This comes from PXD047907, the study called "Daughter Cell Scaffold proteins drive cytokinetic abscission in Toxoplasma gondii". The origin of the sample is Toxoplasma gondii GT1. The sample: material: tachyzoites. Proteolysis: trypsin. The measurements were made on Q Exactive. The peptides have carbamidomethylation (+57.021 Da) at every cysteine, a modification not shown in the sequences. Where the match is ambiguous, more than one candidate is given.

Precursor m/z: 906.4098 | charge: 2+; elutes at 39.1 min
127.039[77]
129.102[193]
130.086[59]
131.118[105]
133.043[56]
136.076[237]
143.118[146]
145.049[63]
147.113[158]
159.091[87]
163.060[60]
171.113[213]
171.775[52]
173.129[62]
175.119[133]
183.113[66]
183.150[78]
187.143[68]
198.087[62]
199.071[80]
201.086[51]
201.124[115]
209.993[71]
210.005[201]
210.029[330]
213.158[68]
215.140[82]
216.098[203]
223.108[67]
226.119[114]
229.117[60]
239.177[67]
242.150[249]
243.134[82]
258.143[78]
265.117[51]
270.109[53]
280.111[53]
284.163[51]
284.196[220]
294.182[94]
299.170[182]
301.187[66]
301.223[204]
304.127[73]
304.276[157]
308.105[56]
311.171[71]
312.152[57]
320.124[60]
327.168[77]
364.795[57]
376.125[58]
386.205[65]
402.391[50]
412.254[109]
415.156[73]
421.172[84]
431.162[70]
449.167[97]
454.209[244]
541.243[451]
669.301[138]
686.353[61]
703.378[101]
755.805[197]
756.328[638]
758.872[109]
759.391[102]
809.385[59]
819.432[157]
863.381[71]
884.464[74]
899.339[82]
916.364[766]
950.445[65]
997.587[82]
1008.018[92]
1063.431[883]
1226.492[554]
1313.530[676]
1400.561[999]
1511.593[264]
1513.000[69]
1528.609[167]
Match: LGIQSSYFCSQSCFK (confidence 99%)
Calculated monoisotopic mass: 1810.8018 Da
Explained intensity: 64%
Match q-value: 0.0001
Source protein: Methionine aminopeptidase (TGGT1_248850, S7W953)
Protein positions: 39-53
Neutral mass: 1810.805 Da
Order taken from the database: L1-G2
Assignments: 129.102 [y1-H2O]; 130.086 [y1-NH3]; 133.043 [C(cam) immonium]; 136.076 [Y immonium]; 143.118 [a2]; 147.113 [y1]; 171.113 [b2]; 198.087 [QS-H2O internal]; 216.098 [QS internal]; 242.150 [IQ internal]; 280.111 [FC-CO internal]; 284.196 [b3]; 294.182 [y2]; 299.170 [GIQ internal]; 308.105 [FC internal]; 376.125 [CSQ internal]; 386.205 [GIQS internal]; 412.254 [b4]; 454.209 [y3]; 541.243 [y4]; 669.301 [y5]; 755.805 [y12-H2O²⁺]; 756.328 [y6]; 899.339 [y7-NH3]; 916.364 [y7]; 1063.431 [y8]; 1226.492 [y9]; 1313.530 [y10]; 1400.561 [y11]; 1511.593 [y12-NH3]; 1528.609 [y12]